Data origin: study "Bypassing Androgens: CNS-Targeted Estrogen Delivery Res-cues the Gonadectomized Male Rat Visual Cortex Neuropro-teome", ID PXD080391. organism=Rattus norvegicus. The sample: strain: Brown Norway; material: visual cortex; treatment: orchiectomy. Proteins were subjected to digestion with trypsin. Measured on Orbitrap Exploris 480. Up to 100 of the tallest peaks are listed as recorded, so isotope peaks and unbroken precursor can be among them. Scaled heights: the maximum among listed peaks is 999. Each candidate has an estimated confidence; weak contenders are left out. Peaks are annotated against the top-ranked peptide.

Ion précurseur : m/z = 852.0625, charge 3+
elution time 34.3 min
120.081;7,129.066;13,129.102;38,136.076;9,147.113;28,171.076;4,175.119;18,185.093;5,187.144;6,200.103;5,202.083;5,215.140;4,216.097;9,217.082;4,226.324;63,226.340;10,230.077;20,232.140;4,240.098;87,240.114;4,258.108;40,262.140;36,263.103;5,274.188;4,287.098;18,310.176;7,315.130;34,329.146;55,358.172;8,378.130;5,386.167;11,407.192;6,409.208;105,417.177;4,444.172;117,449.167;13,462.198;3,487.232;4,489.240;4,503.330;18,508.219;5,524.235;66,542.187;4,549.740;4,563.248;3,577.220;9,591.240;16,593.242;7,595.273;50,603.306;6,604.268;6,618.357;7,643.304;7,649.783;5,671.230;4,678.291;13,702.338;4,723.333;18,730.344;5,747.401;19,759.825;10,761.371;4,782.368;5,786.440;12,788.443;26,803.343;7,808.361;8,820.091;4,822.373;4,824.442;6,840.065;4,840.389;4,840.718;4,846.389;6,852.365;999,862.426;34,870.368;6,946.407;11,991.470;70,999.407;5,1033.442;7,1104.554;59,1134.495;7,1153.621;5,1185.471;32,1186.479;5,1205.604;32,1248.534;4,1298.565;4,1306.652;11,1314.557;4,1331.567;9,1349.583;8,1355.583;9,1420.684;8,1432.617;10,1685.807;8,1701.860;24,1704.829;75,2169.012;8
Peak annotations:
175.119 y1 +R
274.188 y2 +V
503.330 y4 +TK
618.357 y5 +D
747.401 y6 +E
862.426 y7 +D
991.470 y8 +E
1104.554 y9 +I
1205.604 y10 +T
603.306 y10++
1306.652 y11 +T
1420.684 y12 +N
761.371 y13++ +T
2169.012 y19
230.077 b2 +ND
287.098 b3 +G
386.167 b4 +V
643.304 b6 +KE
730.344 b7 +S
946.407 b9 +SE
1033.442 b10 +S
1134.495 b11 +T
1248.534 b12 +N
1349.583 b13 +T
782.368 b15++ +TI
487.232 y8-H2O++
702.338 y12-NH3++
508.219 b10-H2O++
1331.567 b13-H2O
1432.617 b14-H2O
202.083 a2
358.172 a4
846.389 precursor-NH3+++
Sequence: NDGVKESSESTNTTIEDEDTKVR
Match probability: 99%
Modifications: none
Elemental formula: C101H168N30O47
Calculated monoisotopic mass: 2553.1678 Da
Matched intensity: 17%
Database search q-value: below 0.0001
Protein: Calcium/calmodulin-dependent protein kinase type II subunit alpha (Camk2a, P11275)
Protein's organism: Rattus norvegicus
Precursor neutral mass: 2553.166 Da
Residues whose order the peaks leave open: N1-D2, K5-E6, S8-E9, T20-K21